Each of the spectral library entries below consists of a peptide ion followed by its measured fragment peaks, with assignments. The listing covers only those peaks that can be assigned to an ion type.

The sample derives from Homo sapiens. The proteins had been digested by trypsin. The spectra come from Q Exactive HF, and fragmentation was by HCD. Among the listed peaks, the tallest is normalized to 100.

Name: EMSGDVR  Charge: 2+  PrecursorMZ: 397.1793
102.06 14 a1
104.05 11 imm. M
158.09 3 y1-NH3
175.12 22 y1
233.10 20 a2
243.08 7 b2-H2O
257.16 5 y2-NH3
260.09 8 int(SGD)
267.14 8 y5++
274.19 100 y2
330.11 4 b3-H2O
389.21 15 y3
446.24 25 y4
515.25 4 y5-H2O
533.27 68 y5
664.31 3 y6
Certainty: 99%